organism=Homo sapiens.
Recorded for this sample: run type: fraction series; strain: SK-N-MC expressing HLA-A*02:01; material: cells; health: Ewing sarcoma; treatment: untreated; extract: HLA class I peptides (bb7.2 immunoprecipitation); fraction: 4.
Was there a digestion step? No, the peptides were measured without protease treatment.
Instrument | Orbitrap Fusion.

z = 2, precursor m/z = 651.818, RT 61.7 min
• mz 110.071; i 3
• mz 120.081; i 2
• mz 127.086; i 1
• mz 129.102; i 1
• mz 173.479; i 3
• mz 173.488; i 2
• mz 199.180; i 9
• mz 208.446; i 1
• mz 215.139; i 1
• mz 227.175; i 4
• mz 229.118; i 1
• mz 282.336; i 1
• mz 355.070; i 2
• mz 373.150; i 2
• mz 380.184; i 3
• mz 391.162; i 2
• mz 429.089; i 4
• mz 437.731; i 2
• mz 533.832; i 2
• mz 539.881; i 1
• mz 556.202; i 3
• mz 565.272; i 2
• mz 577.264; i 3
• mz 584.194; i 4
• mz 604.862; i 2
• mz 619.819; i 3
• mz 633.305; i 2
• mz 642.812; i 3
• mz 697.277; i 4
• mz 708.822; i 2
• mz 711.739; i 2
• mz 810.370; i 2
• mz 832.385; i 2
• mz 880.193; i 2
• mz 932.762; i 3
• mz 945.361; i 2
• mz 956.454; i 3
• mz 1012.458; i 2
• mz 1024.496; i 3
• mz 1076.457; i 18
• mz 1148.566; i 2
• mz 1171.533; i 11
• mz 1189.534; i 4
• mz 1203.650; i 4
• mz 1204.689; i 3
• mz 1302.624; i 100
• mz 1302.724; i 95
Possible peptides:
#1 ILDESDHITM(+15.99)I, 99%
Modifications: oxidation on M10
Theoretical neutral mass: 1301.6173 Da
Share of listed intensity explained: 51%
Bond coverage: 7 of 10
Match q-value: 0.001
From protein: Serine/threonine-protein kinase RIO2 (RIOK2, Q9BVS4)
Position in protein: 235-245
Residues whose order the peaks leave open: D3-E4, S5-H7
Peak labels: 380.184 [y3], 832.385 [y7], 1076.457 [y9], 1189.534 [y10], 227.175 [b2], 810.370 [b7], 1024.496 [b9], 1171.533 [b10], 215.139 [y2-CH4SO], 1012.458 [y9-CH4SO], 577.264 [b10-H2O^2+], 199.180 [a2], 619.819 [precursor-CH4SO^2+], 642.812 [precursor-H2O^2+], 1302.624 [precursor], 110.071 [imm(H)]